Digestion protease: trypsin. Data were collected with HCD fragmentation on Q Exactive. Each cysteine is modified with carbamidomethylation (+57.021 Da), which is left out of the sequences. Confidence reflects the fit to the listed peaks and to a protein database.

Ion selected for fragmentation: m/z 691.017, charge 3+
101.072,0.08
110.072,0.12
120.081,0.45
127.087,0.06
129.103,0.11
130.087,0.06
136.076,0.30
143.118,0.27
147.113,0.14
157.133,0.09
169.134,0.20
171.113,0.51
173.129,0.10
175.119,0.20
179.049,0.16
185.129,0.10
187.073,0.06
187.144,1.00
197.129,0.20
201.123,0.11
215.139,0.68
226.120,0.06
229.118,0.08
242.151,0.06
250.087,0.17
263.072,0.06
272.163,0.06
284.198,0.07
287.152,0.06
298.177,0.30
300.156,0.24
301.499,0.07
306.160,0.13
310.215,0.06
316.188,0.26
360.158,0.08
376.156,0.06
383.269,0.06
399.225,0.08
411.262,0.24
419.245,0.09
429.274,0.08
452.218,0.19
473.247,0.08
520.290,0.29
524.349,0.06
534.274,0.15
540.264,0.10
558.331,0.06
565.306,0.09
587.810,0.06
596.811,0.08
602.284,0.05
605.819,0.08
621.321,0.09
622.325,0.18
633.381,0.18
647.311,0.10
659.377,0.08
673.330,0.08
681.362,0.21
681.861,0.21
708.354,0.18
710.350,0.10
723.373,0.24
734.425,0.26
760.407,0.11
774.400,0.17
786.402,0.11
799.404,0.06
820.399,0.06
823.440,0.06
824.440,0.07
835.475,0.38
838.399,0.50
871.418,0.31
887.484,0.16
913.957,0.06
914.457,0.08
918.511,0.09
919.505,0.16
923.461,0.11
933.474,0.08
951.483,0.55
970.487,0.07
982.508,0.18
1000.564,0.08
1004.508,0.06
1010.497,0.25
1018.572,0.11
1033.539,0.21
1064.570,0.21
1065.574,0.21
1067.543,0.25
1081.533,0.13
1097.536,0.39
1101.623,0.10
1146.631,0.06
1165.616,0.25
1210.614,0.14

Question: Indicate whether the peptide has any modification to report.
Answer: None.

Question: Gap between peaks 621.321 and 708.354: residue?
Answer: The match is serine (S): gap 87.033, residue mass 87.032.

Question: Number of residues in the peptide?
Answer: Residues: 22.

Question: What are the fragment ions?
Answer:
147.113,y1 +K
621.321,y7
708.354,y8 +S
871.418,y9 +Y
970.487,y10 +V
1067.543,y11 +P
534.274,y11++
171.113,b2 +LG
602.284,b7
786.402,b9 +IA
933.474,b10 +F
1004.508,b11 +A
129.103,y1-H2O
130.087,y1-NH3
143.118,a2
120.081,imm. F
136.076,imm. Y

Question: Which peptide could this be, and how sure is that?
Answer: LGSTDAGIAFAPVYSTGTASGK (prob. 99%)

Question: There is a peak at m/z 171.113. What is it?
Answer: What appears at m/z 171.113 is b2, namely the first 2 residues (LG), charge 1+.

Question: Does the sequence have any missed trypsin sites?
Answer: Missed cleavages: none.

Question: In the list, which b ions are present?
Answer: b2, b7, b9, b10 and b11.